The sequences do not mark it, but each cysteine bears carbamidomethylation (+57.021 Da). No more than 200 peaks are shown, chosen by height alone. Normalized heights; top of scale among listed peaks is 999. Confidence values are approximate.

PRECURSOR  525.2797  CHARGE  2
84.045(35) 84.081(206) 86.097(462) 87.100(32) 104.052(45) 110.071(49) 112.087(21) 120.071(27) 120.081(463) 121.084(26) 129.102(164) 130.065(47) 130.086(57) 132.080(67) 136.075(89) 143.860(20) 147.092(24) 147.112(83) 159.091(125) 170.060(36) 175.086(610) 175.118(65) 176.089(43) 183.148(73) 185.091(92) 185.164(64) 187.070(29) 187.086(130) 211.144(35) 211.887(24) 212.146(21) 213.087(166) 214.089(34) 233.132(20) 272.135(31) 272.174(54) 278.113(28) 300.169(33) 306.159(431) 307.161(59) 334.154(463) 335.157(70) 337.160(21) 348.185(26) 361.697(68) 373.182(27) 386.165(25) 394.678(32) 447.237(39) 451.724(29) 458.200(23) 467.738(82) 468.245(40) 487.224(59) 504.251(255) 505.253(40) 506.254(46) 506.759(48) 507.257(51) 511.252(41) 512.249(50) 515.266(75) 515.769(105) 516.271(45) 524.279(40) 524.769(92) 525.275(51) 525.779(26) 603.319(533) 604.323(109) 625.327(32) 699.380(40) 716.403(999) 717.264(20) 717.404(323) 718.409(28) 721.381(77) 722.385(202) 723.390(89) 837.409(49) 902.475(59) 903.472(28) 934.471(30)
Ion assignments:
- y1, 175.118
- y4, 504.251
- y5, 603.319
- y6, 716.403
- y7, 902.475
- b2, 334.154
- b3, 447.237
- y2-NH3, 272.135
- y3-NH3, 373.182
- y4-NH3, 487.224
- y6-NH3, 699.380
- a2, 306.159
- prec^2+, 525.275
- internal-WL-CO, 272.174
- internal-WL, 300.169
- Imm-L/I, 86.097
- Imm-R-NH3, 112.087
- Imm-F, 120.081
- Imm-W, 159.091
- Imm-L/I isotope, 87.100
- Imm-F isotope, 121.084
- a2 isotope, 307.161
- b2 isotope, 335.157
- y4 isotope, 505.253
- prec^2+ isotope, 525.779
- y5 isotope, 604.323
- y6 isotope, 717.404
- y6 2nd isotope, 718.409
- y7 isotope, 903.472
Top candidate: FWLVNTNR (secure, 99%)
Modified residues: none
Backbone bonds with an ion: 5 of 7
Source protein: serine-type D-Ala-D-Ala carboxypeptidase (BATR1942_10020, A0ABM5LYH5)
Species: Bacillus atrophaeus
Observed mass: 1048.545 Da

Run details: This sample is of Bacillus atrophaeus ATCC 9372 origin. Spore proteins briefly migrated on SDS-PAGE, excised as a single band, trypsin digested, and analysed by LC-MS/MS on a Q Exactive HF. Recorded for this sample: strain: ATCC 9372; material: spores; extract: SDS-PAGE single band, trypsin digest. Proteins were subjected to digestion with trypsin. Data acquired on Q Exactive HF.